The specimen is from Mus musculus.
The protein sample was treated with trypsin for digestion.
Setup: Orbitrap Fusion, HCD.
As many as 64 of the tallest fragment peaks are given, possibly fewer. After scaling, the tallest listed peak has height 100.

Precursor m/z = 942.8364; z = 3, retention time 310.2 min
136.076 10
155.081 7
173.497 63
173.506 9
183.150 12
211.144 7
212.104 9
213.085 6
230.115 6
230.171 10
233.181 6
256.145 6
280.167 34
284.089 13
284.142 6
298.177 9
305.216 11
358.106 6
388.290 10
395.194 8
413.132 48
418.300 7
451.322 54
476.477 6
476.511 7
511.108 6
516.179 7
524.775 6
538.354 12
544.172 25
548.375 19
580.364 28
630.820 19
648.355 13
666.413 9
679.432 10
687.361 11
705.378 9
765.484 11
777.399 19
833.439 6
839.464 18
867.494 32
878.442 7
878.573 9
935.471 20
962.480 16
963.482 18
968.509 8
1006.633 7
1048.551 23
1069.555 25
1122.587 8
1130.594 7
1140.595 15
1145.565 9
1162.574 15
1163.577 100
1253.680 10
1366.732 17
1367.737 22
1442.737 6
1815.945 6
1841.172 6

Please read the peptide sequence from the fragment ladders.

From precursor m/z 942.8364 and charge 3+, the neutral mass comes to 2825.487 Da.

y series, C-terminal end first, starting from the mass of water plus a proton (19.018):
y1 451.322: +432.304 = K(+304.21)
y2 580.364: +129.042 = E
y3 679.432: +99.068 = V
y4 839.464: +160.032 = C(+57.02)
y5 968.509: +129.045 = E
y6 1069.555: +101.046 = T
y7 1140.595: +71.040 = A
y8 1253.680: +113.085 = L/I
Whole peptide (MH+) minus the last y ion: 1572.81 = an open gap

b ions read from the N-terminal end; the starting point is a proton (1.007):
b? 648.355: +647.348 = an open gap
b? 777.399: +129.044 = E
b? 878.442: +101.043 = T
b? 935.471: +57.029 = G
b? 1048.551: +113.080 = L/I
b? 1163.577: +115.026 = D

b 1163.577 plus y 1253.680 differs from the neutral mass plus two protons by 410.24 = an open gap

Sequence with mass gaps: <gap 647.348>ETGLD<gap 410.24>LATEC(+57.02)VEK(+304.21). Read L as L or I.

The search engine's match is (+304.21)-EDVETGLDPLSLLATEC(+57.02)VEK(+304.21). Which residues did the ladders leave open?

647.348: (+304.21)-EDV, 647.345 by calculation
410.24: PLSL, 410.253 by calculation
Total: 2825.487 Da calculated, 2825.487 Da from the precursor.

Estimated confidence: almost certain
Identified fragments:
ion	m/z
internal PL-28	183.150
internal PL	211.144
internal DP	213.085
internal PLS-18	280.167
internal PLS	298.177
tag ion	305.216
y1	451.322
y2	580.364
b3	648.355
y3	679.432
b4	777.399
y4	839.464
b5	878.442
b6	935.471
y5	968.509
b7	1048.551
y6	1069.555
y7-18	1122.587
y7	1140.595
b8-18	1145.565
b8	1163.577
y8	1253.680
b11-18	1442.737